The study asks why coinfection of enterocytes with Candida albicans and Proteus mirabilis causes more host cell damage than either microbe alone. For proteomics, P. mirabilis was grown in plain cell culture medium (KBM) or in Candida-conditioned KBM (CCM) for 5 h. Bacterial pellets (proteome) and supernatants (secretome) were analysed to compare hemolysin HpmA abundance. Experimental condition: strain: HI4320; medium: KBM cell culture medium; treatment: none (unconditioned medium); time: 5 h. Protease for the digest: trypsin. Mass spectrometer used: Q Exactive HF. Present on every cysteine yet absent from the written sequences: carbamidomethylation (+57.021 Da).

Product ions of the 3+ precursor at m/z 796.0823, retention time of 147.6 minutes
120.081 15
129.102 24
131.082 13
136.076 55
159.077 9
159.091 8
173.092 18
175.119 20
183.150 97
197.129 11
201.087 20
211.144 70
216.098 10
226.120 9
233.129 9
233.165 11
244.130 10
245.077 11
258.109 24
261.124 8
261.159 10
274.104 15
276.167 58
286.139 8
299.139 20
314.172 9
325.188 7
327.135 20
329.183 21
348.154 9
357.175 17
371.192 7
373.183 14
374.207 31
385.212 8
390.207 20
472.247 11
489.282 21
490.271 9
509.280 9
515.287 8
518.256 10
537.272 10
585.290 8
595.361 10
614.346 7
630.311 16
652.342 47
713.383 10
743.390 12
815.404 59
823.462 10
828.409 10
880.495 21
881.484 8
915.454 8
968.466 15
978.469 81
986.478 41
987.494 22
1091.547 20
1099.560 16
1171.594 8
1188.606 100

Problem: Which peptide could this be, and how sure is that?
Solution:
* AEGVLDKDSAIVPLYYYVNTR: 99%

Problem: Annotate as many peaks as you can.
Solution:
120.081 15 ?
129.102 24 ?
131.082 13 internal-SA-CO
136.076 55 Y immonium
159.077 9 internal-SA
159.091 8 ?
173.092 18 a2
175.119 20 y1
183.150 97 internal-PL-CO
197.129 11 internal-VP
201.087 20 b2
211.144 70 internal-PL
216.098 10 internal-NT
226.120 9 ?
233.129 9 ?
233.165 11 ?
244.130 10 internal-DK
245.077 11 ?
258.109 24 b3
261.124 8 ?
261.159 10 ?
274.104 15 internal-DSA
276.167 58 y2
286.139 8 internal-EGV
299.139 20 internal-YY-CO
314.172 9 ?
325.188 7 ?
327.135 20 internal-YY
329.183 21 a4
348.154 9 ?
357.175 17 b4
371.192 7 ?
373.183 14 y3-NH3
374.207 31 internal-PLY
385.212 8 ?
390.207 20 y3
472.247 11 y4-NH3
489.282 21 y4
490.271 9 ?
509.280 9 ?
515.287 8 ?
518.256 10 ?
537.272 10 y8-H2O^2+
585.290 8 b6
595.361 10 ?
614.346 7 ?
630.311 16 ?
652.342 47 y5
713.383 10 b7
743.390 12 ?
815.404 59 y6
823.462 10 ?
828.409 10 b8
880.495 21 ?
881.484 8 ?
915.454 8 b9
968.466 15 b10-H2O
978.469 81 y7
986.478 41 b10
987.494 22 ?
1091.547 20 y8
1099.560 16 b11
1171.594 8 y9-NH3
1188.606 100 y9

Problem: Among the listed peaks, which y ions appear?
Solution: y1, y2, y3, y4, y5, y6, y7, y8 and y9.

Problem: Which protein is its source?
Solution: Periplasmic oligopeptide-binding protein OppA (oppA, B4EXB0, Proteus mirabilis), residues 497 to 517.

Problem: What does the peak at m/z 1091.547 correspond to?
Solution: For m/z 1091.547, the assignment is y8: the last 8 residues (LYYYVNTR), charge 1+.